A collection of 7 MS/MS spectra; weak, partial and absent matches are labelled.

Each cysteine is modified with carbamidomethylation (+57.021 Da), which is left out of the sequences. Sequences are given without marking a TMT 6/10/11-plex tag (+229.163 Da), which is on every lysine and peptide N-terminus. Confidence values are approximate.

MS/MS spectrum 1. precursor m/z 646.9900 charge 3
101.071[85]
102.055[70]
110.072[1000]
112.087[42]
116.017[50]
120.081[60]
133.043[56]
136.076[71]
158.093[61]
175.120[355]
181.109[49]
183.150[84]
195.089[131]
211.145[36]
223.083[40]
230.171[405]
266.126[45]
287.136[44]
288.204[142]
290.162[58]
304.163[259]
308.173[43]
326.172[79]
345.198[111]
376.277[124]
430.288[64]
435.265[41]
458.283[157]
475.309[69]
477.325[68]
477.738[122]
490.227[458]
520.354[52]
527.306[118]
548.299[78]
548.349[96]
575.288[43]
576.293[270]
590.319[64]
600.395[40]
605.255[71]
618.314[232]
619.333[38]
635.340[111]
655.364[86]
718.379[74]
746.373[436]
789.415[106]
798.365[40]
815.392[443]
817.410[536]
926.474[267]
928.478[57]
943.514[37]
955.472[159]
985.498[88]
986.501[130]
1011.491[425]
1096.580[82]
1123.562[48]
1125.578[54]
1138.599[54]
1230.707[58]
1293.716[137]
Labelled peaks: 175.120 (y_1) | 304.163 (y_2) | 490.227 (y_4) | 605.255 (y_5) | 815.392 (y_7) | 928.478 (y_8) | 985.498 (y_9) | 345.198 (b_1) | 458.283 (b_2) | 618.314 (b_3) | 746.373 (b_4) | 817.410 (b_5) | 477.738 (b_6^2) | 1011.491 (b_7) | 158.093 (y_1-NH3) | 287.136 (y_2-NH3) | 798.365 (y_7-NH3) | 430.288 (a_2) | 590.319 (a_3) | 718.379 (a_4) | 789.415 (a_5) | 183.150 (internal LP-CO) | 195.089 (internal HG) | 211.145 (internal LP) | 266.126 (internal AHG) | 308.173 (internal HGL) | 326.172 (internal PLD) | 101.071 (immonium Q) | 102.055 (immonium E) | 110.072 (immonium H) | 112.087 (immonium R-NH3) | 133.043 (immonium C(cam)) | 230.171 (tag ion)
Matches:
- DLCQAHGLPLDGEER (prob. 99%)
PTMs: only the fixed ones | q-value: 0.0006 | Protein's organism: Homo sapiens

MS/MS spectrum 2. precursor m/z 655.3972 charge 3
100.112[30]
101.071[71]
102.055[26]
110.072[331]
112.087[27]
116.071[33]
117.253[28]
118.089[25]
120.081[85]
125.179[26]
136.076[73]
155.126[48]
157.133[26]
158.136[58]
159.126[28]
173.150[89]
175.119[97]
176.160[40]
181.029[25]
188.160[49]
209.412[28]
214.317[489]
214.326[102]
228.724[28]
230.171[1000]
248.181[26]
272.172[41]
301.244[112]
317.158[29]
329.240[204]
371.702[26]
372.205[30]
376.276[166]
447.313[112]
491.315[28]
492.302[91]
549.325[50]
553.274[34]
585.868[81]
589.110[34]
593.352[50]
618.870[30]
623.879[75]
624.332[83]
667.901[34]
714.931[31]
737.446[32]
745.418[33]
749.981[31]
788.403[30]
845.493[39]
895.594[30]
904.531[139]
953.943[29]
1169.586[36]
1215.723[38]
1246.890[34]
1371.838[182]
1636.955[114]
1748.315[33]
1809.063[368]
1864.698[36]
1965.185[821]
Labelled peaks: 376.276 (y_1) | 1371.838 (y_9) | 329.240 (b_1) | 492.302 (b_2) | 593.352 (b_3) | 301.244 (a_1) | 101.071 (immonium Q) | 102.055 (immonium E) | 136.076 (immonium Y) | 230.171 (tag ion)
Matches:
- VYTPVGKAEQGK (prob. 90%)
PTMs: only the fixed ones | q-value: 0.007

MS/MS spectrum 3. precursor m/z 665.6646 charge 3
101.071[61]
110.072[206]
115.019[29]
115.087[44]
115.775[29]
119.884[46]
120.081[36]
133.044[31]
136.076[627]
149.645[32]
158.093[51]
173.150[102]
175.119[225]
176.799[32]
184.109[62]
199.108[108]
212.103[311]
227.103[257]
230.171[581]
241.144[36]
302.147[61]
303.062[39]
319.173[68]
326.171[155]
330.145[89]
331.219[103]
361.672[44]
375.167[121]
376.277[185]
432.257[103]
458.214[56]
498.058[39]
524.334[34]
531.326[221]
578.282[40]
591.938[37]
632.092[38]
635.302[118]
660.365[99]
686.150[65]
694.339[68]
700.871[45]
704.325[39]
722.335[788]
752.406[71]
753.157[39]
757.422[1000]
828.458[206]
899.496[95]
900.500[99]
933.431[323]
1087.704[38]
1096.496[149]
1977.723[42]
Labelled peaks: 175.119 (y_1) | 319.173 (y_3) | 432.257 (y_4) | 531.326 (y_5) | 660.365 (y_6) | 757.422 (y_7) | 828.458 (y_8) | 899.496 (y_9) | 331.219 (b_1) | 578.282 (b_3) | 635.302 (b_4) | 722.335 (b_5) | 933.431 (b_7) | 1096.496 (b_8) | 158.093 (y_1-NH3) | 302.147 (y_3-NH3) | 704.325 (b_5-H2O) | 694.339 (a_5) | 184.109 (internal PN-CO) | 199.108 (internal PE-CO) | 212.103 (internal PN) | 227.103 (internal PE) | 326.171 (internal PEV) | 375.167 (internal PNY) | 133.044 (immonium C(cam)) | 136.076 (immonium Y) | 230.171 (tag ion) | 900.500 (y_9+i)
Matches:
- TSCGSPNYAAPEVISGR (prob. 99%)
PTMs: only the fixed ones | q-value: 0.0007

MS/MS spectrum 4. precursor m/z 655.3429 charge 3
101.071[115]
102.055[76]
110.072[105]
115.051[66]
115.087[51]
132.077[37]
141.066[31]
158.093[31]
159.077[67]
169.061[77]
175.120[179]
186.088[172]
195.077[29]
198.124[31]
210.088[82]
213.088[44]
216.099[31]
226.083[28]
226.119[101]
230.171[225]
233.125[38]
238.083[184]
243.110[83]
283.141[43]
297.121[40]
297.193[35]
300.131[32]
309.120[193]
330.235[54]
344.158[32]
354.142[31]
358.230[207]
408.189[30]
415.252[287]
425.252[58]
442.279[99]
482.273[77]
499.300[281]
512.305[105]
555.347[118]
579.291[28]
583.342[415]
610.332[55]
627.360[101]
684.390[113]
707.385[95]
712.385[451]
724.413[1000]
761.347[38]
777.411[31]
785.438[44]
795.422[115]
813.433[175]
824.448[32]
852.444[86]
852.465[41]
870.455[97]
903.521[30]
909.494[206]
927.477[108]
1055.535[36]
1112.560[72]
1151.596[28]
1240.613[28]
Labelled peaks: 175.120 (y_1) | 442.279 (y_4) | 499.300 (y_5) | 627.360 (y_6) | 724.413 (y_7) | 852.465 (y_8) | 909.494 (y_9) | 1151.596 (y_12) | 358.230 (b_1) | 415.252 (b_2) | 512.305 (b_3) | 583.342 (b_4) | 712.385 (b_5) | 813.433 (b_6) | 870.455 (b_7) | 927.477 (b_8) | 1055.535 (b_9) | 1112.560 (b_10) | 1240.613 (b_11) | 158.093 (y_1-NH3) | 425.252 (y_4-NH3) | 482.273 (y_5-NH3) | 610.332 (y_6-NH3) | 707.385 (y_7-NH3) | 795.422 (b_6-H2O) | 852.444 (b_7-H2O) | 330.235 (a_1) | 555.347 (a_4) | 684.390 (a_5) | 785.438 (a_6) | 115.051 (internal GG) | 141.066 (internal TG-H2O) | 159.077 (internal TG) | 186.088 (internal GQ) | 198.124 (internal QP-CO) | 216.099 (internal TGG) | 226.119 (internal QP) | 243.110 (internal GGQ) | 283.141 (internal GQP) | 300.131 (internal GGQG) | 344.158 (internal TGGQ) | 101.071 (immonium Q) | 102.055 (immonium E) | 230.171 (tag ion)
Matches:
- QGPAETGGQGQPQGPGLR (prob. 99%)
PTMs: only the fixed ones | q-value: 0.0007 | Protein's organism: Homo sapiens

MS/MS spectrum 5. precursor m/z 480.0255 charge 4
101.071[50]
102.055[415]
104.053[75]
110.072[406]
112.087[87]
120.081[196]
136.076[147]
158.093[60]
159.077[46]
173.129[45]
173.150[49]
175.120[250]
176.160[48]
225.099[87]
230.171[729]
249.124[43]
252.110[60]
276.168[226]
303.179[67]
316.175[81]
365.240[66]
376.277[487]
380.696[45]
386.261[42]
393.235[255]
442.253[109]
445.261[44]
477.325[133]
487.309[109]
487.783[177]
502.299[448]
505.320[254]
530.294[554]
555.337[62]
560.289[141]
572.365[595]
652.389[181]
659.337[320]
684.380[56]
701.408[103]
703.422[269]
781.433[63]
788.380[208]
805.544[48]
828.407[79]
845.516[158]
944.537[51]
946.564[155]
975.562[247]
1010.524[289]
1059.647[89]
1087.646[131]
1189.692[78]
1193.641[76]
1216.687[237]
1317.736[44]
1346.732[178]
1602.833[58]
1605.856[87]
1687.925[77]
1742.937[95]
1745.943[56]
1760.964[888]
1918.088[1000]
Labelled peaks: 175.120 (y_1) | 303.179 (y_2) | 572.365 (y_4) | 701.408 (y_5) | 845.516 (b_3) | 487.783 (b_4^2) | 1087.646 (b_5) | 1216.687 (b_6) | 158.093 (y_1-NH3) | 442.253 (y_3-NH3) | 555.337 (y_4-NH3) | 684.380 (y_5-NH3) | 1059.647 (a_5) | 101.071 (immonium Q) | 102.055 (immonium E) | 112.087 (immonium R-NH3) | 230.171 (tag ion)
Matches:
- EKEELEEIRQR (prob. 99%)
PTMs: only the fixed ones | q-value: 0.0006 | Protein's organism: Homo sapiens

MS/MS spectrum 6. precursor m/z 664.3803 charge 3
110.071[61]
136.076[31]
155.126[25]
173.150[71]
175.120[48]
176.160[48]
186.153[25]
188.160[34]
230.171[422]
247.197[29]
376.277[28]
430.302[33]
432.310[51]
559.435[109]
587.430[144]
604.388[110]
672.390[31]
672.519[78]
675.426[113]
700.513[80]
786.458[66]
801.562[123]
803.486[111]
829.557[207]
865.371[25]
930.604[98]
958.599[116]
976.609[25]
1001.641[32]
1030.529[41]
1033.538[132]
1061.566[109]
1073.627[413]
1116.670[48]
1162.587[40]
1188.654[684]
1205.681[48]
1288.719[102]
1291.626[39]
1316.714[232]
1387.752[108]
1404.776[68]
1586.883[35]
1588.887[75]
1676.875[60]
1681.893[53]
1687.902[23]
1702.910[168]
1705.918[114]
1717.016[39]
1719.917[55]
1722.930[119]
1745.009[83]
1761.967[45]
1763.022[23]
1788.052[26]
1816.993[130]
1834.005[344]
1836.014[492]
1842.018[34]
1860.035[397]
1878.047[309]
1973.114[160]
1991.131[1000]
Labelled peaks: 604.388 (y_3) | 675.426 (y_4) | 803.486 (y_5) | 1033.538 (y_7) | 1162.587 (y_8) | 1291.626 (y_9) | 587.430 (b_1) | 700.513 (b_2) | 829.557 (b_3) | 958.599 (b_4) | 1073.627 (b_5) | 1188.654 (b_6) | 1316.714 (b_7) | 1387.752 (b_8) | 1745.009 (b_9) | 1860.035 (b_10) | 786.458 (y_5-NH3) | 1842.018 (b_10-H2O) | 559.435 (a_1) | 672.519 (a_2) | 801.562 (a_3) | 930.604 (a_4) | 1288.719 (a_7) | 1717.016 (a_9) | 1991.131 (prec) | 672.390 (internal DQAK) | 230.171 (tag ion)
Matches:
- KLEEDDQAKDI (prob. 99%)
PTMs: only the fixed ones | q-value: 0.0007 | Protein's organism: Homo sapiens

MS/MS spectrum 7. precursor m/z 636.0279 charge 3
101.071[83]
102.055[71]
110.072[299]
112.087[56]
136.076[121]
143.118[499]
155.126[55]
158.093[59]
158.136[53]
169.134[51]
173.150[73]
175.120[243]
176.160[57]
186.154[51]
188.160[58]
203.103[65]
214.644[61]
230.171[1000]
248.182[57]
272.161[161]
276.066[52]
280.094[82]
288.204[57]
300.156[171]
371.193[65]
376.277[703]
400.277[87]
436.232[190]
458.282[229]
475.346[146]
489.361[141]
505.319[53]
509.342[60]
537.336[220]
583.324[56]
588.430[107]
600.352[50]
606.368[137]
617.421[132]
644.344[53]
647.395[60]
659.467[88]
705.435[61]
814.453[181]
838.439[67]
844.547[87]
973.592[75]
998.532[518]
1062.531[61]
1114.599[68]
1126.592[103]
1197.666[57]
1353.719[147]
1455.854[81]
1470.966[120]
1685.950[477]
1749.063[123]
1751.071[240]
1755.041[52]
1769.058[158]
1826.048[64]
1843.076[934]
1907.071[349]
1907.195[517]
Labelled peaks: 376.277 (y_1) | 489.361 (y_2) | 617.421 (y_3) | 844.547 (y_5) | 1062.531 (b_7) | 600.352 (b_3-CH4SO) | 998.532 (b_7-CH4SO) | 1126.592 (b_8-CH4SO) | 1353.719 (b_10-CH4SO) | 101.071 (immonium Q) | 112.087 (immonium R-NH3) | 230.171 (tag ion)
Matches:
- M[Oxidation]MRPVSDQVQIK (prob. 45%)
- MM[Oxidation]RPVSDQVQIK (prob. 45%)
Localization is not certain.
Protein's organism: Homo sapiens

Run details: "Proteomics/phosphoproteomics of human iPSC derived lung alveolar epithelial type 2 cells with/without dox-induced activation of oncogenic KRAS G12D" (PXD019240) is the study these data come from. The sample was sourced from Homo sapiens. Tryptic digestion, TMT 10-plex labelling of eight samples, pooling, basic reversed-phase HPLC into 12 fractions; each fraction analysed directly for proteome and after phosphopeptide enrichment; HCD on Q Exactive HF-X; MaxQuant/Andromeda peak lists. The proteins underwent trypsin digestion. Measured on Q Exactive HF-X. These are deconvoluted peaks, so an ion of higher charge, the precursor included, can appear at its 1+ m/z.